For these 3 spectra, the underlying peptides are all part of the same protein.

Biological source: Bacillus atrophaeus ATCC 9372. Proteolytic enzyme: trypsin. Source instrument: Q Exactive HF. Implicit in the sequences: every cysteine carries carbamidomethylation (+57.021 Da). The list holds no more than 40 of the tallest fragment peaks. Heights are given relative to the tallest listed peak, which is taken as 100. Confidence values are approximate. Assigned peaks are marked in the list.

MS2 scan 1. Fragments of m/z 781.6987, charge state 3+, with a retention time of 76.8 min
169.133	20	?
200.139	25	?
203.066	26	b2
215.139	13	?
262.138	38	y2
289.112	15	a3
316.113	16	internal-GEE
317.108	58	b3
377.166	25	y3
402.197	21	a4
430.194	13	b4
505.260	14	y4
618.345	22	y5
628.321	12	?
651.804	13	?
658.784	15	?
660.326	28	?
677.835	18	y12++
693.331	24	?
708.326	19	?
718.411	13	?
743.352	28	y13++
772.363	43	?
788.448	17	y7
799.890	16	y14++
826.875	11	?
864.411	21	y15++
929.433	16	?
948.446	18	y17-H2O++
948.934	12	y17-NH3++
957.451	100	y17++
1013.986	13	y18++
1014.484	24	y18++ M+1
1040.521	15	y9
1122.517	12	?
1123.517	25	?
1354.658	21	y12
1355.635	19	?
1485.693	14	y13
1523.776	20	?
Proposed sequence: SDNIGEEIMGEQHDAVLKDDK 99%

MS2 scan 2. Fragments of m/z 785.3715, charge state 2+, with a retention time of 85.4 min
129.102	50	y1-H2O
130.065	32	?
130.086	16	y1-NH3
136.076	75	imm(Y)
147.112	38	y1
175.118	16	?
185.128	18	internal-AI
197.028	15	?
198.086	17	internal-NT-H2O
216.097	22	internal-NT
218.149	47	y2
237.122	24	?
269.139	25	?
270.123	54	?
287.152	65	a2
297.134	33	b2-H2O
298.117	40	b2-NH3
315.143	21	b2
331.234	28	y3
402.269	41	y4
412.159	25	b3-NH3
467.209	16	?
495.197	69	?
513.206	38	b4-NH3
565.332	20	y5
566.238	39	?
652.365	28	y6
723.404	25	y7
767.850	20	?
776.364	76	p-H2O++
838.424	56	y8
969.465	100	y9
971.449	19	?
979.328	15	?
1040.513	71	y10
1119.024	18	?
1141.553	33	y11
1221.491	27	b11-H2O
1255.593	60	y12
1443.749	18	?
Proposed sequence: QWNTAMDASYAIAK 99%

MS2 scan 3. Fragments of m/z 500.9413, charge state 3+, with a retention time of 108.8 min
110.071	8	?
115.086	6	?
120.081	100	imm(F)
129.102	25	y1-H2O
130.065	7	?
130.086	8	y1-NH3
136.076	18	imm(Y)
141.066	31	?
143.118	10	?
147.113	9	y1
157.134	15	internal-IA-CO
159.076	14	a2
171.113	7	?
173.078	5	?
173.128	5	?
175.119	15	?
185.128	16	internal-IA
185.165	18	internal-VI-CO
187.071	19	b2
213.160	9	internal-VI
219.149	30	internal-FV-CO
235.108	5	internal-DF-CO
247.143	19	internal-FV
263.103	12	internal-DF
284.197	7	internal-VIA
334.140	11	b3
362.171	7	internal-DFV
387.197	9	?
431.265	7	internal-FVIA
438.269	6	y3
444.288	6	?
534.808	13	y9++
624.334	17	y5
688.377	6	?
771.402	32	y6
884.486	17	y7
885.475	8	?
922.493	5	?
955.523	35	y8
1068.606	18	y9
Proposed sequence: ADFVIALFGEKYK 99%

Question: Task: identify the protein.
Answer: Enzyme with sugar binding fold protein (BATR1942_12730, A0ABM5M033).

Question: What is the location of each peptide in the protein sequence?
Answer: SDNIGEEIMGEQHDAVLKDDK (42-62), ADFVIALFGEKYK (78-90), QWNTAMDASYAIAK (91-104).

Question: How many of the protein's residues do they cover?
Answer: Residues covered: 48; residues in the protein: 148; coverage: 32%.